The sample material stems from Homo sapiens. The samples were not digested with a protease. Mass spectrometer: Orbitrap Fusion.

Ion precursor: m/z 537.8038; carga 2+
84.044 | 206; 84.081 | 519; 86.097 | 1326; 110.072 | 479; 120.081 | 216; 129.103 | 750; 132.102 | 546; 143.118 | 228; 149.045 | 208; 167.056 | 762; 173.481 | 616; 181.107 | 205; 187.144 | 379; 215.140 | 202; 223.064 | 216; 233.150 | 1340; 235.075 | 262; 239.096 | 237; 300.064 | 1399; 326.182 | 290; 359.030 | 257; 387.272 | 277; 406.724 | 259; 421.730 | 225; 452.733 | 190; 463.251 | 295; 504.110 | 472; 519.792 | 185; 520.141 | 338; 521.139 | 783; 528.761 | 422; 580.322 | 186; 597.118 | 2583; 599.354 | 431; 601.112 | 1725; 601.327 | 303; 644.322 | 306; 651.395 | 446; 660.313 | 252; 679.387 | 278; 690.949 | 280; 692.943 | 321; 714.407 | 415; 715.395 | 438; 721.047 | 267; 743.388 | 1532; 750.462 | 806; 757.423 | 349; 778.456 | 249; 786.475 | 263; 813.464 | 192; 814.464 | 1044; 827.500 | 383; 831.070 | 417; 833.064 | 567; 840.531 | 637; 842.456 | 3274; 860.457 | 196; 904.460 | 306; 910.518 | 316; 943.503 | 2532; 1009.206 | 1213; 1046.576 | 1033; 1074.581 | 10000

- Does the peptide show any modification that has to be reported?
  Yes (oxidation on M2).

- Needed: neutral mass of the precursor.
  The value is 1073.593 Da, the product of (m/z − 1.00728) and 2.

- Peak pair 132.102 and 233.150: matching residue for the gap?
  For a gap of 101.048, the match is threonine (T), with residue mass 101.048.

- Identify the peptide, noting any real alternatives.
  1) SM[+15.9949]PRGVVVTL (99%)

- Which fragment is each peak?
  {"86.10": "immonium L/I", "132.10": "y1", "215.14": "y2-H2O", "233.15": "y2", "235.08": "b2", "421.73": "b8^2", "463.25": "b9-H2O^2", "580.32": "b6-CH4SO", "644.32": "b6", "679.39": "b7-CH4SO", "715.40": "a7", "743.39": "b7", "778.46": "b8-CH4SO", "814.46": "a8", "840.53": "y8", "842.46": "b8", "943.50": "b9"}

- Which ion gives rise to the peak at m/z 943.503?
  The m/z 943.503 peak is b9, meaning the first 9 residues (SMPRGVVVT), charge 1+.

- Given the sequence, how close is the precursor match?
  With a calculated m/z of 537.8024, the error comes to +2.5 ppm.

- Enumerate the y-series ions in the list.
  y1, y2 and y8.

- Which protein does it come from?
  E3 ubiquitin-protein ligase HECTD1 (HECTD1, Q9ULT8), residues 850 to 859.